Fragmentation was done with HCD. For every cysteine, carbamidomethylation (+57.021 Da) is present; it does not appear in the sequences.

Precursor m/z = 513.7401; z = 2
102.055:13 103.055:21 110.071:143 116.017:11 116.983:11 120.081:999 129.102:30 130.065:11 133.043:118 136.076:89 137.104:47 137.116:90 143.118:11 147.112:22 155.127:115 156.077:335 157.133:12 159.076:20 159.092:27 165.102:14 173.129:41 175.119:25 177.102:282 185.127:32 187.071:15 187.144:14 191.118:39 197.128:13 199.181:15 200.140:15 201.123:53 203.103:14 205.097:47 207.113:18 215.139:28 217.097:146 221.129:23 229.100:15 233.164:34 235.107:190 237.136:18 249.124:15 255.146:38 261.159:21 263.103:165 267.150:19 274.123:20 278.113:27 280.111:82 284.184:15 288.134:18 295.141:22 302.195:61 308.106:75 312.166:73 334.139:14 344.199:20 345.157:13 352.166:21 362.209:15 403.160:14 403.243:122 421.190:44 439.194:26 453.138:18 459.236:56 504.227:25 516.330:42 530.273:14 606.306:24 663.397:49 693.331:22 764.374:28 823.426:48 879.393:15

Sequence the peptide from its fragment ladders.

With a charge of 2+, the precursor at m/z 513.7401 amounts to 1025.466 Da as a neutral molecule.

y ladder, read from the C-terminal end, beginning with water plus a proton (19.018):
y1 156.077: +137.059 = H
y2 255.146: +99.069 = V
y3 312.166: +57.020 = G
y4 459.236: +147.070 = F
y5 606.306: +147.070 = F
y6 693.331: +87.025 = S
y7 764.374: +71.043 = A
y8 879.393: +115.019 = D
From the final y ion to the whole peptide (MH+): 147.08 = F

Start at 1.007 (a proton) and follow the b series from the N-terminus:
b2 263.103: +262.096 = possibly D + F, or M + M (order not shown)
b3 334.139: +71.036 = A

Answer: the peptide is FDASFFGVH, with calculated mass 1025.461 Da.

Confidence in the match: confident
Fragment matches: 110.071 imm(H), 120.081 imm(F), 156.077 y1, 159.076 internal AS, 177.102 internal FG-CO, 187.071 internal DA, 205.097 internal FG, 235.107 a2, 237.136 y2-H2O, 255.146 y2, 263.103 b2, 312.166 y3, 334.139 b3, 352.166 internal FFG, 403.160 b4-H2O, 459.236 y4, 606.306 y5, 693.331 y6, 764.374 y7, 879.393 y8